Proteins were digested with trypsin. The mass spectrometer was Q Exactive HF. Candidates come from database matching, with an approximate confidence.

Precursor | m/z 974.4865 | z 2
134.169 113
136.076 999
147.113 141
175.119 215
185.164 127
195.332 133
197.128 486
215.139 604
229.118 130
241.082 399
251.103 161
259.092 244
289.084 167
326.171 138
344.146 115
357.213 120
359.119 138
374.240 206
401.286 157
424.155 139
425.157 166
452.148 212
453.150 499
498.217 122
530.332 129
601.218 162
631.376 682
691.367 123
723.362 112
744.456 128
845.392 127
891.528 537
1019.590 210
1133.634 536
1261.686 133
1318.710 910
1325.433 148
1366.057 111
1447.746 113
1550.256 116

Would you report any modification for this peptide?
Modifications to report: none.

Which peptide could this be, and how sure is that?
EIEEEGQNQFITELLR (strong, 95%)

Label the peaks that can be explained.
1318.710	y11
631.376	y5
215.139	a2
891.528	y7
1133.634	y9
241.082	int EE-H2O
259.092	int EE
175.119	y1
1019.590	y8
401.286	y3
1261.686	y10
530.332	y4
744.456	y6
1447.746	y12

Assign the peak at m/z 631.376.
The ion y5 gives the peak at m/z 631.376; it corresponds to the last 5 residues (TELLR), charge 1+.

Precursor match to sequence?
The theoretical m/z is 974.4865, which gives an error of 0.0 ppm.

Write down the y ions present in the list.
y1, y3, y4, y5, y6, y7, y8, y9, y10, y11 and y12.